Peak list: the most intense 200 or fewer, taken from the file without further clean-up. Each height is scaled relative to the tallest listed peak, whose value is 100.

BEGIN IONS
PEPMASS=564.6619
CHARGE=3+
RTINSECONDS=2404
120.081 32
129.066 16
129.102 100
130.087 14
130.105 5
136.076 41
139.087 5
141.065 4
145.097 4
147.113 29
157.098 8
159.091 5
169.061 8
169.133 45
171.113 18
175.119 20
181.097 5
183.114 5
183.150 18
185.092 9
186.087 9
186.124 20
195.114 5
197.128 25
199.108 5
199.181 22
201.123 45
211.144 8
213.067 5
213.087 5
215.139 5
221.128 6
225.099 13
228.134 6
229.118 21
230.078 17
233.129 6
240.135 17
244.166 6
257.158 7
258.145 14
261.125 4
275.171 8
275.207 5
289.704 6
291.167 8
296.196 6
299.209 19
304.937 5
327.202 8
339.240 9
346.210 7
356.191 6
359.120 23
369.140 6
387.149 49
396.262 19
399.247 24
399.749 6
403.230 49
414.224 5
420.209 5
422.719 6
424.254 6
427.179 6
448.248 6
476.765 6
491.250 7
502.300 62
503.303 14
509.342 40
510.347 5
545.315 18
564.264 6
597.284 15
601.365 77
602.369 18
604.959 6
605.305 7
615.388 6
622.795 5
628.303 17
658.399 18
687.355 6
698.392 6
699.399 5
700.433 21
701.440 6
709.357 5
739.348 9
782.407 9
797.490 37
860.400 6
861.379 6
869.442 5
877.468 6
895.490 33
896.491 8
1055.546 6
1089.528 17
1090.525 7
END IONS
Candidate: LGKPIPSSDPVVVGAQK
Certainty: very strong, 99%
Mods: none; Elemental formula: C76H130N20O23; Share of listed intensity explained: 50%; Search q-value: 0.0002; Protein's organism: Dreissena polymorpha; Measured neutral mass: 1690.964 Da; Stretches of unproven order: L1-G2, P6-D9
Peak annotations: 129.10: y1-H2O+, 601.37: y6+, 502.30: y5+, 387.15: int. PSSD, 403.23: y4+, 509.34: b5+, 797.49: y8+, 895.49: b9+, 147.11: y1+, 399.25: y8++, 700.43: y7+, 396.26: b4+, 299.21: b3+, 171.11: b2+, 602.37: y6+ M+1, 597.28: int. PIPSSD, 130.09: y1-NH3+, 258.15: y2-NH3+, 503.30: y5+ M+1, 339.24: int. KPI, 896.49: b9+ M+1, 275.17: y2+, 327.20: int. VVGA, 346.21: y3+, 399.75: y8++ M+1, 356.19: int. VGAQ, 296.20: int. PVV, 228.13: int. VGA, 448.25: b9++, 701.44: y7+ M+1, 877.47: b9-H2O+, 130.11: y1-H2O+ M+1, 510.35: b5+ M+1

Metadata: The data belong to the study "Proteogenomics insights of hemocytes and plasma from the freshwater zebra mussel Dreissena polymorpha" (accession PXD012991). Biological source: Dreissena polymorpha. Protease for the digest: trypsin. For these measurements the instrument was Q Exactive.